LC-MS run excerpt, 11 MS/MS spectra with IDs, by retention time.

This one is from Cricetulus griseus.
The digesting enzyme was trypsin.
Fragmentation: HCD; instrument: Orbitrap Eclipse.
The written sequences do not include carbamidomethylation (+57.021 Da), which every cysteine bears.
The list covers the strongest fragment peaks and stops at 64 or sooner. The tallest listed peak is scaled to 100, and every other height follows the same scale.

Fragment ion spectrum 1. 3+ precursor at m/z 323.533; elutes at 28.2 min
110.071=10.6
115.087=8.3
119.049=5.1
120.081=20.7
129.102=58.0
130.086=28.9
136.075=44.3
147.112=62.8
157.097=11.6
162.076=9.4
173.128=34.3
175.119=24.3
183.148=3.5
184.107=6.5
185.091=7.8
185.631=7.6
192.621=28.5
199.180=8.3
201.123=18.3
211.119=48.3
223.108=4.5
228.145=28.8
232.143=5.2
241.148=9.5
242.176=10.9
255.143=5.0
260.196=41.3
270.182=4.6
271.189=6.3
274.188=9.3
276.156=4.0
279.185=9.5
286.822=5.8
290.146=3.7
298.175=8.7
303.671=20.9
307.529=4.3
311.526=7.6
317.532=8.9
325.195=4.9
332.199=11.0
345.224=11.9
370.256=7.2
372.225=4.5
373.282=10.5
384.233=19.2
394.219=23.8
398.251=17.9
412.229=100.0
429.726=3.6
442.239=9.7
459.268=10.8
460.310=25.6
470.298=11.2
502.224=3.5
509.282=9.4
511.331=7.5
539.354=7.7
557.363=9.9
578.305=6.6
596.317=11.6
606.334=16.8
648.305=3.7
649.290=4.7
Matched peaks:
129.102,y1-H2O
130.086,y1-NH3
147.112,y1
157.097,int(PS-CO)
173.128,int(SI-CO)
185.091,int(PS)
201.123,int(SI)
211.119,b2-NH3
228.145,b2
255.143,b5^2
260.196,y2
270.182,y5-H2O^2
279.185,y5^2
290.146,b6-NH3^2
298.175,int(PSI)
317.532,precursor-H2O^3
325.195,b3
373.282,y3
384.233,a4
394.219,b4-H2O
412.229,b4
460.310,y4
509.282,b5
539.354,y5-H2O
557.363,y5
578.305,b6-H2O
596.317,b6
Proposed peptides:
1) ARPSPSIIK - 0.99
Modified residues: none
Molecular formula: C43H77N13O12
Backbone bonds with an ion: 7 of 8
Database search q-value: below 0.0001
Species: Cricetulus griseus

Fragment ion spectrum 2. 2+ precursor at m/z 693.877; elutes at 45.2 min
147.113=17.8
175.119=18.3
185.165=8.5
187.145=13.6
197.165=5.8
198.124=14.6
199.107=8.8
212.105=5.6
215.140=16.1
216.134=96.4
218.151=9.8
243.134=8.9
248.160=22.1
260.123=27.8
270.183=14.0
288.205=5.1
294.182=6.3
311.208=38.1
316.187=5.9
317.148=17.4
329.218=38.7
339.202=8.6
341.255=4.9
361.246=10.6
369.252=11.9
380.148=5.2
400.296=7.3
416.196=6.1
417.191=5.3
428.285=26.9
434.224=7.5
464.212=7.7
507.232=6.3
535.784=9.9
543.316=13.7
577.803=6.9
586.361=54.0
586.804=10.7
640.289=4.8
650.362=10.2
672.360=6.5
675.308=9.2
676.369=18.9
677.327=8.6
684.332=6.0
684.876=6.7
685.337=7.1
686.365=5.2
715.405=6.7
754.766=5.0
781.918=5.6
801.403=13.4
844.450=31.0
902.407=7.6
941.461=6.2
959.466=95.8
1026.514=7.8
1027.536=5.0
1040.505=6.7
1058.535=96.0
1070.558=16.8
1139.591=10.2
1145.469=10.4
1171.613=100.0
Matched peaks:
147.113,y1
187.145,int(LT-CO)
198.124,b2-H2O
199.107,b2-NH3
215.140,int(LT)
216.134,b2
248.160,y2
311.208,b3-H2O
329.218,b3
339.202,int(PQL)
341.255,int(KLV)
361.246,y3
428.285,b4
543.316,b5
577.803,y10-NH3^2
586.361,y5
650.362,y11^2
672.360,b6
684.876,precursor-H2O^2
715.405,y6
801.403,b7
844.450,y7
941.461,y8-H2O
959.466,y8
1026.514,b9
1040.505,y9-H2O
1058.535,y9
1139.591,b10
1171.613,y10
Proposed peptides:
1) SKLVDEEPQLTK - 0.99
Modified residues: none
Molecular formula: C60H103N15O22
Backbone bonds with an ion: 10 of 11
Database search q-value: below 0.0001

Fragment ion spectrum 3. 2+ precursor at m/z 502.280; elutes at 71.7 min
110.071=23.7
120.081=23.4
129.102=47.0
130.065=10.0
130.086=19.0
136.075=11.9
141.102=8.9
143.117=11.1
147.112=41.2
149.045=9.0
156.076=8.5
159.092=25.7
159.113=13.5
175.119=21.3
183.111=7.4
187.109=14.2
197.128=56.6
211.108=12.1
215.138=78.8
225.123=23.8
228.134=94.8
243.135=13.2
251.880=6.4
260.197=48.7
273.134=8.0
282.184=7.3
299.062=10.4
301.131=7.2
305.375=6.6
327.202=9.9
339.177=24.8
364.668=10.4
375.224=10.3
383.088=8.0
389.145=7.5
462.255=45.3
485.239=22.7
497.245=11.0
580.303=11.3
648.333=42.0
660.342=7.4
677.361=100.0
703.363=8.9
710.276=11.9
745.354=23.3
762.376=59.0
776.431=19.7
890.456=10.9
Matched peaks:
136.075,Y immonium
175.119,y1
211.108,b2-NH3
228.134,b2
327.202,b3
580.303,y4
660.342,y5-NH3
677.361,y5
776.431,y6
Proposed peptides:
1) LNVPEYLR - 0.98
Modified residues: none
Molecular formula: C46H74N12O13
Backbone bonds with an ion: 4 of 7
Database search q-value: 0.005
Probable co-eluting peptide: ELNWSDIK, 2+, precursor 502.76. Ions: y1 147.112, b2 243.135, y2 260.197, y3 375.224, y4 462.255, y5 648.333, y6 762.376

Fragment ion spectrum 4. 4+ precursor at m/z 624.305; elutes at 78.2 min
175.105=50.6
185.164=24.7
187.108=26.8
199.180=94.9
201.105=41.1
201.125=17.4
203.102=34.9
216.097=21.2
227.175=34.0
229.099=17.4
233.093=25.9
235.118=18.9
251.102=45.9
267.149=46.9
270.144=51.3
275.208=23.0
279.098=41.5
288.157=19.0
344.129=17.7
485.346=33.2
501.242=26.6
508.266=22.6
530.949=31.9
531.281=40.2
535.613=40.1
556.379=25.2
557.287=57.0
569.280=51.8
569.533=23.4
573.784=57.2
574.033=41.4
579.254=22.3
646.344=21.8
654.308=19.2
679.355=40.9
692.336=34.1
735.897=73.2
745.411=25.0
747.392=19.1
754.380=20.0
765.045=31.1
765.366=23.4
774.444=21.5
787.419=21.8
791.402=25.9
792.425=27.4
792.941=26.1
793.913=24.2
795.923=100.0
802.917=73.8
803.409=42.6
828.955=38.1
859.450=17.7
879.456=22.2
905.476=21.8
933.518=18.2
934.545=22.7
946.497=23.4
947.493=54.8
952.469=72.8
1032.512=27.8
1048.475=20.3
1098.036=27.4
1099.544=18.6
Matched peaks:
175.105,a2
203.102,b2
535.613,y14^3
573.784,y21^4
574.033,y21^4 M+1
579.254,y5
692.336,y6
754.380,y13^2
791.402,y7
793.913,y14-H2O^2
802.917,y14^2
1032.512,y19^2
1098.036,y20^2
Proposed peptides:
1) TTPMDSTGVPHVLEHTVLCGSQK - 0.90
Modified residues: only the fixed ones
Molecular formula: C105H172N30O36S2
Backbone bonds with an ion: 8 of 22
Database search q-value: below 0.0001

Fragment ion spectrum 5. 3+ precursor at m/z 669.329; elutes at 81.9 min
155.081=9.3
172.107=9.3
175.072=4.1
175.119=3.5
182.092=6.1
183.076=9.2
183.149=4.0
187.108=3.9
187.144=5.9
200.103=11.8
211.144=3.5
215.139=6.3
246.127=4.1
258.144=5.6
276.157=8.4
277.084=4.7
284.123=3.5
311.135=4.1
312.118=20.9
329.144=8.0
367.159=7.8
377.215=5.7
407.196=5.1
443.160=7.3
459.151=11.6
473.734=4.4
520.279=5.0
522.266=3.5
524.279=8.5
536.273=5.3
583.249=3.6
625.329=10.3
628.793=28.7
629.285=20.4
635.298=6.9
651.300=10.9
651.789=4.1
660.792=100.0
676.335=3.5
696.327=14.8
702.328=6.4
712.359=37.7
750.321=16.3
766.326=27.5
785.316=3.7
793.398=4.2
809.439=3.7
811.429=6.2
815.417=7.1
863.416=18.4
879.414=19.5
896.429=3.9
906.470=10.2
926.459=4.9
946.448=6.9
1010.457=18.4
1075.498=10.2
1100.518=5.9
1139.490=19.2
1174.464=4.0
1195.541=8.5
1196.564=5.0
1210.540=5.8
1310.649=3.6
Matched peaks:
175.072,b2
175.119,y1
377.215,y3
524.279,y4
583.249,b6
625.329,y5
696.327,b7
712.359,y6
793.398,b8
811.429,y7
906.470,b9
926.459,y8
1100.518,y10
1195.541,b12
1196.564,y11-NH3
1310.649,y12
Proposed peptides:
1) SSGDVHLPISSDVSTFTTR - 0.99
Modified residues: none
Molecular formula: C85H136N24O32
Backbone bonds with an ion: 12 of 18
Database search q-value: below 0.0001
Probable co-eluting peptide: QAEMLDDLM[Oxidation]EK, 2+, precursor 669.80. Ions: b2 200.103, y2 276.157, b3 329.144, y4 536.273, y5 651.300, y6 766.326, y7 879.414, y8 1010.457, y9 1139.490

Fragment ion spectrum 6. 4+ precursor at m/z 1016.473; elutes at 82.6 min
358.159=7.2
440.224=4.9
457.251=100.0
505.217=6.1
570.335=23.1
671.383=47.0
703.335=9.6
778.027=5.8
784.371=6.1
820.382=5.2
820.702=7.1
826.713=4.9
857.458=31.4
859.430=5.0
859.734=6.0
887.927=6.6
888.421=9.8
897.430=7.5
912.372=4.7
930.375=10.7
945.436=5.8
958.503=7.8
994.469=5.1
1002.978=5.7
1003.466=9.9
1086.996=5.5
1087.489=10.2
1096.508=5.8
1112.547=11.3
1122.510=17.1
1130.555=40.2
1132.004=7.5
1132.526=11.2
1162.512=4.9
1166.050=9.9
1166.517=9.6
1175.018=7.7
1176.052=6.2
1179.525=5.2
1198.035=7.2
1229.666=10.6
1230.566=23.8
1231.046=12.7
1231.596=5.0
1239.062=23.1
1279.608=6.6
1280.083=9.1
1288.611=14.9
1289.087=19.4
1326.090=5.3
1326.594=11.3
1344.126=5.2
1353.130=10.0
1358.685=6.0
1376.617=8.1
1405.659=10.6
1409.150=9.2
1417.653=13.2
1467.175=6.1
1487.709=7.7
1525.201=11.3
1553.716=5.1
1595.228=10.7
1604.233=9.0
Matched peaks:
358.159,int(VEE)
440.224,y5-NH3
457.251,y5
505.217,b9-H2O^2
570.335,y6
671.383,y7
784.371,b14^2
857.458,y8
887.927,b16-H2O^2
888.421,b16-NH3^2
912.372,b8-H2O
930.375,b8
945.436,b17^2
958.503,y9
994.469,b18-NH3^2
1002.978,b18^2
1086.996,b20-H2O^2
1087.489,y21^2
1112.547,y11-H2O
1122.510,b10-H2O
1130.555,y11
1166.050,b22-H2O^2
1166.517,b22-NH3^2
1175.018,b22^2
1230.566,b23-NH3^2
1239.062,b23^2
1279.608,y36^3
1280.083,b24-NH3^2
1288.611,b24^2
1344.126,b25-H2O^2
1353.130,b25^2
1358.685,y13
1409.150,b26-NH3^2
1417.653,b26^2
1467.175,b27^2
1487.709,y14
1595.228,b30-NH3^2
Proposed peptides:
1) EPEESSRDPLPSSRPQPDGEASQVEEVDGTWTLPGGAR - 0.90
Modified residues: none
Molecular formula: C170H264N50O66
Backbone bonds with an ion: 16 of 37
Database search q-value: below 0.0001

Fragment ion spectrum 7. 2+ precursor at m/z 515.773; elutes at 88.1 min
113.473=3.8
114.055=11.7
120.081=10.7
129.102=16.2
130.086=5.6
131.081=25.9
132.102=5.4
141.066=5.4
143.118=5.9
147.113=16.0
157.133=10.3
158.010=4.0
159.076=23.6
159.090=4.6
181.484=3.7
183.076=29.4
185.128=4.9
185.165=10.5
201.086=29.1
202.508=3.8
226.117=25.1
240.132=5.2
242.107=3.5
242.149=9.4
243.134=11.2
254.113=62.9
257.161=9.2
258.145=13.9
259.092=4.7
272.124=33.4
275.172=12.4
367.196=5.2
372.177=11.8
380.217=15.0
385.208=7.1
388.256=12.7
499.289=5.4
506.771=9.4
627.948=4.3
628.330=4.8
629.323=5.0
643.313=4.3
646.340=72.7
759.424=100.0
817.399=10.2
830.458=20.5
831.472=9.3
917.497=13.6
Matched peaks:
114.055,b1
129.102,y1-H2O
130.086,y1-NH3
131.081,int(SA-CO)
141.066,int(SA-H2O)
147.113,y1
157.133,int(AL-CO)
159.076,int(SA)
183.076,b2-H2O
185.128,int(AL)
201.086,b2
242.149,int(LQ)
243.134,int(LE)
254.113,b3-H2O
257.161,y2-H2O
258.145,y2-NH3
259.092,int(EE)
272.124,b3
275.172,y2
367.196,b4-H2O
372.177,int(LEE)
380.217,y6^2
385.208,b4
388.256,y3
499.289,y4-H2O
506.771,precursor-H2O^2
628.330,y5-H2O
629.323,y5-NH3
646.340,y5
759.424,y6
830.458,y7
917.497,y8
Proposed peptides:
1) [Acetyl]-ASALEELQK - 0.99
Modified residues: acetylation on the N-terminus
Molecular formula: C44H75N11O17
Backbone bonds with an ion: 7 of 8
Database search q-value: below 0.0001
Species: Cricetulus griseus

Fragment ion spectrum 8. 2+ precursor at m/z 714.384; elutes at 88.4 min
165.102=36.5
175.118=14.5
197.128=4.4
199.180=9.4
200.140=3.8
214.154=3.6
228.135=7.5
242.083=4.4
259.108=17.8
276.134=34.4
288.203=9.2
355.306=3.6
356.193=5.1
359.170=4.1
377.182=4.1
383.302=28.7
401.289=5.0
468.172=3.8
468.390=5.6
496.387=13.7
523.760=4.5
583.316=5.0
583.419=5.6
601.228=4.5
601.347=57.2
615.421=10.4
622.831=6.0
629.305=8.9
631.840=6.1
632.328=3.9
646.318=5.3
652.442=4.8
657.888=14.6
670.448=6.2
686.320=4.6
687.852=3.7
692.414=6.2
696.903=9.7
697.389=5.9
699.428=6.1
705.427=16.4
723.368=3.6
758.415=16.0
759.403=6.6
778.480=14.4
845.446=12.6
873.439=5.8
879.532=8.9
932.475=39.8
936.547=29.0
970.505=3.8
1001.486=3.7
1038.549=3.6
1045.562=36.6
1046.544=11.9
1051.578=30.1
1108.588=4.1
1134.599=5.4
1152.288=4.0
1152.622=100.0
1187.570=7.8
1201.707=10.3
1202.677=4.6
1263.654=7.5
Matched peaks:
175.118,y1
259.108,b2-NH3
276.134,b2
288.203,y2
359.170,b3-H2O
377.182,b3
401.289,y3
615.421,y5
631.840,y11-H2O^2
632.328,y11-NH3^2
778.480,y6
879.532,y7
936.547,y8
1051.578,y9
1134.599,y10-H2O
1152.622,y10
1263.654,y11-NH3
Proposed peptides:
1) FQTDGTYTLIIR - 0.90
Modified residues: none
Molecular formula: C65H102N16O20
Backbone bonds with an ion: 9 of 11
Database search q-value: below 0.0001

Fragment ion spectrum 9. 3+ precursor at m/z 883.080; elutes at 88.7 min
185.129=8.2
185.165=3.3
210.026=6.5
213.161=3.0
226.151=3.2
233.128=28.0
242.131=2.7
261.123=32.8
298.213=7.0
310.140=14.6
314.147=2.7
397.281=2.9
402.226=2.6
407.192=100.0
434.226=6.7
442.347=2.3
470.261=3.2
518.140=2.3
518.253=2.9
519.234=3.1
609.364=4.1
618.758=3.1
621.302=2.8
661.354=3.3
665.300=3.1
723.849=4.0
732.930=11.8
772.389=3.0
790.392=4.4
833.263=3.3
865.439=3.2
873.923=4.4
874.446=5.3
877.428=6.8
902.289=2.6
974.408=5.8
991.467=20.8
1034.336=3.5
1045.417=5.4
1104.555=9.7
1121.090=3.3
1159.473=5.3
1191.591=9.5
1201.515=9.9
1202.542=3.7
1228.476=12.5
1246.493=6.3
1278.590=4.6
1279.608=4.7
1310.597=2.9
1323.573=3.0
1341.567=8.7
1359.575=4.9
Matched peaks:
185.129,b2
298.213,b3
397.281,b4
434.226,y4
609.364,b6-H2O
661.354,y6
723.849,y14^2
772.389,y7-H2O
790.392,y7
877.428,y8
991.467,y9
1104.555,y10
1191.591,y11
1201.515,b12
Proposed peptides:
1) LALVTEGDDDDGPASSLNSENLGTEK - 0.90
Modified residues: none
Molecular formula: C108H175N29O48
Backbone bonds with an ion: 11 of 25
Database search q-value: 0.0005

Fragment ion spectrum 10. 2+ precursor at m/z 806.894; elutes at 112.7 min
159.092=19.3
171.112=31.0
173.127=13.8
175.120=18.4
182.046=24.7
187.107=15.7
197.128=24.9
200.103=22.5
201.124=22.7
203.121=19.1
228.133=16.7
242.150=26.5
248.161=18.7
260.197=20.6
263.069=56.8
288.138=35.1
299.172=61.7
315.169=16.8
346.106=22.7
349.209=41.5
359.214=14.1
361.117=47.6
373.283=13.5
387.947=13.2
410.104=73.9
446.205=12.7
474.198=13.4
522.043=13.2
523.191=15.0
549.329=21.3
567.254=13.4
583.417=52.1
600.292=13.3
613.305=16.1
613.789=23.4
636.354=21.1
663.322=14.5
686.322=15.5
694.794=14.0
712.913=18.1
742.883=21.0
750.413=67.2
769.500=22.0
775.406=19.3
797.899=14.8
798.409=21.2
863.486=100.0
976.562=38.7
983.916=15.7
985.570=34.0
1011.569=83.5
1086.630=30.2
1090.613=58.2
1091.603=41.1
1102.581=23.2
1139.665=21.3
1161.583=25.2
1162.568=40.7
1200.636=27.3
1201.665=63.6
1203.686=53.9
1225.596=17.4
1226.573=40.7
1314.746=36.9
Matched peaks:
248.161,y2
263.069,b2
315.169,int(INS)
346.106,b3-CH4SO
349.209,y3
410.104,b3
523.191,b4
549.329,y5
636.354,y6
686.322,b6-CH4SO
750.413,y7
797.899,precursor-H2O^2
863.486,y8
976.562,y9
1090.613,y10
1203.686,y11
Proposed peptides:
1) DM[Oxidation]M[Oxidation]LNIINSSITTK - 0.99
Modified residues: oxidation on M2 and oxidation on M3
Molecular formula: C66H117N17O25S2
Backbone bonds with an ion: 10 of 13
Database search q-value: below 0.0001
Species: Cricetulus griseus
Probable co-eluting peptide: VAQLDTSQWPLLLK, 2+, precursor 806.46. Ions: b2 171.112, y2 260.197, b3 299.172, y3 373.283, y5 583.417, y6 769.500

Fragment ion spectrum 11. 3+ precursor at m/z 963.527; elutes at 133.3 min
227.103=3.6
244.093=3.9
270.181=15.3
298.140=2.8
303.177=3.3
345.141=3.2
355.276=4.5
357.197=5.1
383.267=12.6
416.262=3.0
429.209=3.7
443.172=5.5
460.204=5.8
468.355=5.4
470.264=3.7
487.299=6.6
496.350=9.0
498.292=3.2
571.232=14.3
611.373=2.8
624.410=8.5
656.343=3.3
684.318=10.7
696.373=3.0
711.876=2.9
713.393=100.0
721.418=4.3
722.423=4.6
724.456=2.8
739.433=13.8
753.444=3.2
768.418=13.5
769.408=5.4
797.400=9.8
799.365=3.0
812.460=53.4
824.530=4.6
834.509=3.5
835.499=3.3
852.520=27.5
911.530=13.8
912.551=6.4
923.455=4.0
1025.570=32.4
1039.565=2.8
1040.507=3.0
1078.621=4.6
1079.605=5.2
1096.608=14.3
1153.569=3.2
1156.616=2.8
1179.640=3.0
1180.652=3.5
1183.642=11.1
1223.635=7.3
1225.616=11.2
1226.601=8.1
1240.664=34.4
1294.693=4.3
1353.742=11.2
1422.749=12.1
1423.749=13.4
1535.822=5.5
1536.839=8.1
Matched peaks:
227.103,int(PE)
244.093,int(QD)
270.181,b3
298.140,int(PEA)
303.177,y2
345.141,int(TDQ)
357.197,y6^2
383.267,b4
416.262,y3
468.355,a5
470.264,int(LLQD)
487.299,y4
496.350,b5
571.232,int(PETDQ)
624.410,b6
684.318,int(PETDQL)
696.373,y6-NH3
713.393,y6
721.418,b7-H2O
739.433,b7
812.460,y7
834.509,b8-H2O
835.499,b8-NH3
852.520,b8
911.530,y8
1025.570,y9
1078.621,b10
1096.608,y10
1183.642,y11
1223.635,y12-NH3
1240.664,y12
1294.693,b12
1353.742,y13
1422.749,b13
1423.749,b13 M+1
1535.822,b14
1536.839,b14 M+1
Proposed peptides:
1) LGVLLQDLPETDQLLGSANVVPEALQR - 0.99
Modified residues: none
Molecular formula: C127H214N34O42
Backbone bonds with an ion: 20 of 26
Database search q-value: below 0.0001
Species: Cricetulus griseus